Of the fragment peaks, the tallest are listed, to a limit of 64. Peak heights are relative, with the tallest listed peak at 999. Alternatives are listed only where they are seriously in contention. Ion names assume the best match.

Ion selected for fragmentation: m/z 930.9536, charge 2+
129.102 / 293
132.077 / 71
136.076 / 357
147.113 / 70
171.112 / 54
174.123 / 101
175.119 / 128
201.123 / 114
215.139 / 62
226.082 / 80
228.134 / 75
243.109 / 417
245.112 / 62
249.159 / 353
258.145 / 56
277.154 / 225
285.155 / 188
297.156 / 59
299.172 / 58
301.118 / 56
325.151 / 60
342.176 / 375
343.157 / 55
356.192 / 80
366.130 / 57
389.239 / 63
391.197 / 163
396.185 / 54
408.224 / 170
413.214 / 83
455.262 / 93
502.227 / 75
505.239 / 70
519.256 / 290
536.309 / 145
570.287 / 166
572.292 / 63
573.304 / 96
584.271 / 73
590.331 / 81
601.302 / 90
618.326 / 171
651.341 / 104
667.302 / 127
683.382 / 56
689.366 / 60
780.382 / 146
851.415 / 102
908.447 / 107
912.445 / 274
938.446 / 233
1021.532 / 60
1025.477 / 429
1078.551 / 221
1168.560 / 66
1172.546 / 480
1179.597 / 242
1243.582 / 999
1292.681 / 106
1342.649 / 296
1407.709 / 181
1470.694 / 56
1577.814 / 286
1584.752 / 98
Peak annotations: 147.113 [y1+ +K], 389.239 [y3+ +LE], 536.309 [y4+ +F], 780.382 [y6+ +ED], 851.415 [y7+ +A], 938.446 [y8+ +S], 1025.477 [y9+ +S], 1172.546 [y10+ +F], 1243.582 [y11+ +A], 1342.649 [y12+ +V], 1584.752 [y14+ +NQ], 277.154 [b2+ +YI], 391.197 [b3+ +N], 519.256 [b4+ +Q], 618.326 [b5+ +V], 689.366 [b6+ +A], 129.102 [y1-H2O+], 258.145 [y2-H2O+], 502.227 [b4-NH3+], 601.302 [b5-NH3+], 249.159 [a2+], 590.331 [a5+], 171.112 [internal-VA], 228.134 [internal-IN], 243.109 [internal-NQ], 299.172 [internal-QVA], 342.176 [internal-NQV], 356.192 [internal-INQ], 413.214 [internal-NQVA], 455.262 [internal-INQV], 136.076 [Imm-Y]
Proposed peptides:
  YINQVAFSSAEDFLEK (fairly confident, 90%)
  YINQVAFSSAEDFIEK (doubtful, 5%)
The I/L forms fit the peaks equally well.
Modifications: none
Matched intensity: 64%
Measured neutral mass: 1859.893 Da
Order taken from the database: Y1-I2, E11-D12, L14-E15

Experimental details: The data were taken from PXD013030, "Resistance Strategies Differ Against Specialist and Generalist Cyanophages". Recorded for this sample: organism: Synechococcus; treatment: cyanophage infection. Protease used: trypsin. Spectra were recorded on Q Exactive using HCD fragmentation.